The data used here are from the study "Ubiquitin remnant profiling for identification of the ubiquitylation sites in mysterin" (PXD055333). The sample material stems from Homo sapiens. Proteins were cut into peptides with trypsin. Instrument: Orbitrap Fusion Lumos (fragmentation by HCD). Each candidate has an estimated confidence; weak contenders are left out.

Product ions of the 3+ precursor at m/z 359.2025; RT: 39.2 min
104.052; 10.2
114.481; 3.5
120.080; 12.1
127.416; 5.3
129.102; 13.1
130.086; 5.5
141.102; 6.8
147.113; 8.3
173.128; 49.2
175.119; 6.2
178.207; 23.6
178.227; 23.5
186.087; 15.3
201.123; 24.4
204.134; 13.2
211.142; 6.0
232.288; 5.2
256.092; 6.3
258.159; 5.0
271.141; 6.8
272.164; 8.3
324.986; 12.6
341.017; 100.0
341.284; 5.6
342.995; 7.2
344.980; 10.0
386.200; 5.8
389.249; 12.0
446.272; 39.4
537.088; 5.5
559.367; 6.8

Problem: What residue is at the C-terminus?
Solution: Lysine, K.

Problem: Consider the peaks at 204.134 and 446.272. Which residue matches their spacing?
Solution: Gap 242.138: lysine (K) with a diglycine remnant of ubiquitin, residue mass 242.138.

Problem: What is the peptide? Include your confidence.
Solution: TVANMIK[GG]GK (0.99)

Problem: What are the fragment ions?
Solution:
* 173.128 = a2
* 446.272 = y3
* 201.123 = b2
* 204.134 = y2
* 129.102 = y1-H2O
* 104.052 = imm(M)
* 272.164 = b3
* 147.113 = y1
* 386.200 = b4
* 130.086 = y1-NH3

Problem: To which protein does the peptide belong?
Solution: S-phase kinase-associated protein 1 (SKP1, P63208), residues 122 to 130.

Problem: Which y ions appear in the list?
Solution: y1, y2 and y3.

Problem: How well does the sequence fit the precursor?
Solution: A theoretical m/z of 359.2025 puts the error at +0.1 ppm.

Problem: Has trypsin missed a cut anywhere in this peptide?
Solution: None were missed.